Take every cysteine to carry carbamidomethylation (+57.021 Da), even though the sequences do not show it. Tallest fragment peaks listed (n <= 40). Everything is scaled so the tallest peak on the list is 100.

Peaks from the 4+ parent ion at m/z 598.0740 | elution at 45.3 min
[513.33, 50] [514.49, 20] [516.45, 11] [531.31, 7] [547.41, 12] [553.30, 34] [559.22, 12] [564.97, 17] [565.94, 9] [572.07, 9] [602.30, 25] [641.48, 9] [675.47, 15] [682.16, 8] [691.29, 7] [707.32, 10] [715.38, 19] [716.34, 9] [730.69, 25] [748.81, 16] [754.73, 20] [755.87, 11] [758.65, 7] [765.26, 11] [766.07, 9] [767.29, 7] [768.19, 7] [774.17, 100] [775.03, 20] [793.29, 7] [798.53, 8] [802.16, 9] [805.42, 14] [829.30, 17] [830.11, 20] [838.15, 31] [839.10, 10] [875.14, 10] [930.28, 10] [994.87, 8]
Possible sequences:
  KAAMEALQS(-h2o)QALHATSQQPLRK [0.65]
  KAAMEALQSQALHAT(-h2o)SQQPLRK [0.15]
Protein: Septin-8 (Septin8, B0BNF1)
Location: 402-423
Species: Rattus norvegicus
Neutral mass: 2388.267 Da
Fragment annotation under the best match: 774.17: y14 2+ | 513.33: y4 | 838.15: y15 2+ | 602.30: b6 | 754.73: y21 3+ | 514.49: y4 isotope | 715.38: b7 | 675.47: y12 2+ | 547.41: b11-H2O 2+ | 559.22: y15 3+ | 516.45: y14 3+ | 707.32: y19 3+ | 875.14: b17 2+ | 930.28: y17 2+ or b18-H2O 2+ | 641.48: y5 | 716.34: b7 isotope | 994.87: y18 2+ | 531.31: b5

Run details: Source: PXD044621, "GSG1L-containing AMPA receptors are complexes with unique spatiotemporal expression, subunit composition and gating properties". The sample is from Rattus norvegicus. The sample: material: brain membranes; extract: affinity purified protein complexes, in-gel tryptic digest. The protease used was trypsin. For these measurements the instrument was LTQ Orbitrap Elite. The fragment scans are low resolution (about ±0.5 m/z).